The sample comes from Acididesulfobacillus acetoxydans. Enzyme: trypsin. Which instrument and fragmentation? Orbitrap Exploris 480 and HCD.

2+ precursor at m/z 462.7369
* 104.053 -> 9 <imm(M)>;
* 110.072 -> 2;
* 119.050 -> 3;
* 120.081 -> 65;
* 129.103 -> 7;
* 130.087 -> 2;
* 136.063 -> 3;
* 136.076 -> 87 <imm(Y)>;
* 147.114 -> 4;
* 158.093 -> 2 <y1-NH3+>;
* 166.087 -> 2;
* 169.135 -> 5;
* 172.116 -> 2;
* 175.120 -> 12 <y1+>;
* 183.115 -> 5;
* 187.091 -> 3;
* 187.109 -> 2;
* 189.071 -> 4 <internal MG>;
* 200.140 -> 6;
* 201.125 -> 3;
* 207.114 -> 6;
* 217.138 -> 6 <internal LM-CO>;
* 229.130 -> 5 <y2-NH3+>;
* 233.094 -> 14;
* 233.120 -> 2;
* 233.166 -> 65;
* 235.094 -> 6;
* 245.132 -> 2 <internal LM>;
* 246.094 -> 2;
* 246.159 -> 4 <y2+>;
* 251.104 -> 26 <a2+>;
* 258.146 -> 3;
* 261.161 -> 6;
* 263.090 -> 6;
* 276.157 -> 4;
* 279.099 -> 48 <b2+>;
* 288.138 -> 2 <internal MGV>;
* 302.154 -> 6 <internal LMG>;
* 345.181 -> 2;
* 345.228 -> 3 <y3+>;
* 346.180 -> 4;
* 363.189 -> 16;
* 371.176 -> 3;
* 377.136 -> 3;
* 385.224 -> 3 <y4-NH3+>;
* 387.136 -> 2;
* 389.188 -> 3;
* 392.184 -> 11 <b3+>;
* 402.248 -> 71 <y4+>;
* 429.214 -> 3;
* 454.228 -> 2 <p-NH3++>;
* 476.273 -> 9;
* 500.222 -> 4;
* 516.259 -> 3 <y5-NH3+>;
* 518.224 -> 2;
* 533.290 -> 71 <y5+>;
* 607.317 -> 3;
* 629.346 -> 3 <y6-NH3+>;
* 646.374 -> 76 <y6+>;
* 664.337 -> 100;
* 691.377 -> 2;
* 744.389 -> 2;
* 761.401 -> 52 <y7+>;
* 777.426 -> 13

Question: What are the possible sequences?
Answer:
  YDLMGVAR (confidence 99%)
Looks chimeric with: FIGMLSEK/2 at m/z 462.75, with 147.114: y1+, 261.161: b2+, 276.157: y2+, 363.189: y3+, 476.273: y4+, 607.317: y5+, 664.337: y6+, 777.426: y7+